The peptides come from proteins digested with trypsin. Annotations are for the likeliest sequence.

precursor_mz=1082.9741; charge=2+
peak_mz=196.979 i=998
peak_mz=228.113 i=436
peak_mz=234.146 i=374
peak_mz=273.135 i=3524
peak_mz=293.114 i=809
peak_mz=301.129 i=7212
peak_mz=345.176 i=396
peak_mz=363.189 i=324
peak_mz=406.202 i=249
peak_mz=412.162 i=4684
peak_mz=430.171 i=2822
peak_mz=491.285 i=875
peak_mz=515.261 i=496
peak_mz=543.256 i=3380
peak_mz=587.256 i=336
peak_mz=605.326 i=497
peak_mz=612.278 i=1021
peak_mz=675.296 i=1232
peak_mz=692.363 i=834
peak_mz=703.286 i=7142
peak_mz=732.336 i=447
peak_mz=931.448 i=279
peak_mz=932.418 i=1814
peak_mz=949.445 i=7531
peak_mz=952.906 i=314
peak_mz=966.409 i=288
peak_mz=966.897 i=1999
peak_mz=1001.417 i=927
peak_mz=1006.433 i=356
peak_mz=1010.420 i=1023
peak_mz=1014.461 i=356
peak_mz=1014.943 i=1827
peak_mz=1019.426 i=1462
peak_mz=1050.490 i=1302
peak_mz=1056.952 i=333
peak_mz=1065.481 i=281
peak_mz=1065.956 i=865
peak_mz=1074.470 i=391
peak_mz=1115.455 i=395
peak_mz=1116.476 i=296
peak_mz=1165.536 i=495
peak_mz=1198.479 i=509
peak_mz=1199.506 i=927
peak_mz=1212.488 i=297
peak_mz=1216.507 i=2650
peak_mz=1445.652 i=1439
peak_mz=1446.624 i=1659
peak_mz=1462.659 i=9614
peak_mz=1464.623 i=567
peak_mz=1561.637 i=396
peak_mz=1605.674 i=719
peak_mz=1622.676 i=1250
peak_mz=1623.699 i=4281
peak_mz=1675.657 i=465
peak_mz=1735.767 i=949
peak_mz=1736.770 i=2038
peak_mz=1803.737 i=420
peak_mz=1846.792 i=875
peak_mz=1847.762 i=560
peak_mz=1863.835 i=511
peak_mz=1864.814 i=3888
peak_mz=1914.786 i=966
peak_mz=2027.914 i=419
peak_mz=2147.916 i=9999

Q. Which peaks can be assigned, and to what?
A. 234.146 is y2 +SK, 363.189 is y3 +E, 491.285 is y4 +K, 605.326 is y5 +N, 692.363 is y6 +S, 949.445 is y8 +PC[+57.0215], 1050.490 is y9 +T, 1462.659 is y13, 1622.676 is y14 +C[+57.0215], 1735.767 is y15 +L, 1864.814 is y16 +E, 2027.914 is y17 +Y, 1014.461 is y17^2, 301.129 is b2 +HY, 430.171 is b3 +E, 543.256 is b4 +L, 703.286 is b5 +C[+57.0215], 1001.417 is b8 +PSN, 1115.455 is b9 +N, 1216.507 is b10 +T, 966.409 is b16^2, 345.176 is y3-H2O, 931.448 is y8-H2O, 932.418 is y8-NH3, 1445.652 is y13-NH3, 1605.674 is y14-NH3, 1846.792 is y16-H2O, 1847.762 is y16-NH3, 412.162 is b3-H2O, 1198.479 is b10-H2O, 1914.786 is b16-NH3, 273.135 is a2, 515.261 is a4, 675.296 is a5, 1074.470 is precursor-NH3^2, 293.114 is int. YE

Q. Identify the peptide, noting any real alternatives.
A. HYELC[+57.0215]PSNNTPC[+57.0215]SNKESK
Confidence: 99%

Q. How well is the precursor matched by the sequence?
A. The error is +1.1 ppm, given a calculated m/z of 1082.9730.

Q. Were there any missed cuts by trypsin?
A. 1; cleavage was missed after K15.

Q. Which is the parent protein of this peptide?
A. Uncharacterized protein (SMACR_05495, A0A8S8ZTU5), residues 167 to 184.